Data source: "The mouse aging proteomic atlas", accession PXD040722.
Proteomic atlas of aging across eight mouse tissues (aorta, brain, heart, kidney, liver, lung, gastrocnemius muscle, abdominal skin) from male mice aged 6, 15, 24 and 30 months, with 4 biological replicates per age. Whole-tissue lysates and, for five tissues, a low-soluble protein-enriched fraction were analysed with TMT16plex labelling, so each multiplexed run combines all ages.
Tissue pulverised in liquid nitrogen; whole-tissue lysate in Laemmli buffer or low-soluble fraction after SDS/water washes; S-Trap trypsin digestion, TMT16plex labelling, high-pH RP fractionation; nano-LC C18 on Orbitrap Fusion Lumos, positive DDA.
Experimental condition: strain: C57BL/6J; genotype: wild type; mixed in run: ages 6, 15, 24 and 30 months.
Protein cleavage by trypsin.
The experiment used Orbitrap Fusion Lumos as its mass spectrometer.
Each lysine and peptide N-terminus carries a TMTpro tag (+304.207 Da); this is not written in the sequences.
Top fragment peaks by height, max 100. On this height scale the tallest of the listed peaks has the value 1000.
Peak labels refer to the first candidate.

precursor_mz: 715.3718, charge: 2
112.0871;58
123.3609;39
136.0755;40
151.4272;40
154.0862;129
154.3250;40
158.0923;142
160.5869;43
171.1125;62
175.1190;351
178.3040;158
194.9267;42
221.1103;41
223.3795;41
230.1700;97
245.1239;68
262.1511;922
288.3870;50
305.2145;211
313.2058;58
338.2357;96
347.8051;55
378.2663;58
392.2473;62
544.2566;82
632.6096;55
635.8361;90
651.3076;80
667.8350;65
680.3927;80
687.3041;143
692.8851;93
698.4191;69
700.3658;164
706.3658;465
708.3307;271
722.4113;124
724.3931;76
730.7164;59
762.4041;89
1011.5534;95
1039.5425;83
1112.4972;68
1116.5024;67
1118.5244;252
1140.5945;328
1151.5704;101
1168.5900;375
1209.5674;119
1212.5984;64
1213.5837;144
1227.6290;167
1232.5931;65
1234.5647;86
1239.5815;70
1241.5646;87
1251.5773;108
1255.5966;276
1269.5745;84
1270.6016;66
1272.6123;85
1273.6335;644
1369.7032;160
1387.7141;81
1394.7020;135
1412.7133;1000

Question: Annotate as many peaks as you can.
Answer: y1 (175.1190) | y2 (262.1511) | y5 (651.3076) | y6 (708.3307) | b1 (392.2473) | b4 (722.4113) | b7 (1039.5425) | b8 (1168.5900) | y1-17 (158.0923) | y2-17 (245.1239) | b5-17 (762.4041) | b8-17 (1151.5704) | a7 (1011.5534) | a8 (1140.5945) | parent-18(2+) (706.3658) | imm. R-17 (112.0871) | imm. Y (136.0755) | whole tag (305.2145)

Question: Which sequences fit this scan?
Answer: SSSRGPYESR [confident, 99%]

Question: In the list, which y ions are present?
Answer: y1, y2, y5 and y6.

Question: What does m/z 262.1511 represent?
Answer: At m/z 262.1511 the ion is y2, which denotes the last 2 residues (SR), charge 1+.